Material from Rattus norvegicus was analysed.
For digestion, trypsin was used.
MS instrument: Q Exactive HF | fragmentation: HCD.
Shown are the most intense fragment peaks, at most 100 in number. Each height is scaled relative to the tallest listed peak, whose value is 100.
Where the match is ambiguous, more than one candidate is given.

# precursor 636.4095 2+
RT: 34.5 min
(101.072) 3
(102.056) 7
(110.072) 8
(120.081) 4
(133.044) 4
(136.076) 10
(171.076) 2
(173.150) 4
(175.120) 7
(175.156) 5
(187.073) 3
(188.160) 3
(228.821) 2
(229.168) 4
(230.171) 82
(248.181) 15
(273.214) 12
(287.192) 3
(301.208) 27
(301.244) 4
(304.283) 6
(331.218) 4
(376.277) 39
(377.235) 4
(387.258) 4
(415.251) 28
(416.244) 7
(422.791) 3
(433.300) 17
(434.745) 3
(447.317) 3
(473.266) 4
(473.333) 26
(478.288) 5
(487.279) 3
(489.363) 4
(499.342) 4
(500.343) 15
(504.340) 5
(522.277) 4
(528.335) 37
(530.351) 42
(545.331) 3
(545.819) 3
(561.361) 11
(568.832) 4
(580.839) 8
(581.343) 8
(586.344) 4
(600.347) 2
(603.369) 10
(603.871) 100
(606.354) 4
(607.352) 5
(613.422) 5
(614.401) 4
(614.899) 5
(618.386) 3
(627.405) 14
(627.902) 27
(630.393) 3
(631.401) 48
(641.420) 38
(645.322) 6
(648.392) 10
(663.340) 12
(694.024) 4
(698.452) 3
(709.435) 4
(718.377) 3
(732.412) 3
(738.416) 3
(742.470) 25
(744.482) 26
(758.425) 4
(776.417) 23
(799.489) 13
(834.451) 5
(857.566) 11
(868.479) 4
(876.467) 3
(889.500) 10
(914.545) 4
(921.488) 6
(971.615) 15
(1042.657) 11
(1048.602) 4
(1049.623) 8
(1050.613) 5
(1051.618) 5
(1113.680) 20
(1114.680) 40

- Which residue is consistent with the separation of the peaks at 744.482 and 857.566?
  Taking the difference yields 113.084, in agreement with leucine or isoleucine (L/I), residue mass 113.084.

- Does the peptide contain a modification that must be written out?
  Reportable modification: yes; a TMT 6/10/11-plex tag on the N-terminus and a TMT 6/10/11-plex tag on K8.

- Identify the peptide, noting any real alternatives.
  1. (tmt)-ANLLTGPK(tmt) [0.99]

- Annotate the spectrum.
  * 230.17 = intact tag
* 631.40 = y4+
* 530.35 = y3+
* 376.28 = y1+
* 641.42 = b4+
* 528.34 = b3+
* 415.25 = b2+
* 627.90 = precursor-NH3++
* 301.21 = b1+
* 473.33 = y2+
* 744.48 = y5+
* 742.47 = b5+
* 971.62 = y7+
* 500.34 = a3+
* 627.41 = precursor-H2O++
* 799.49 = b6+
* 273.21 = a1+
* 857.57 = y6+
* 613.42 = a4+
* 387.26 = a2+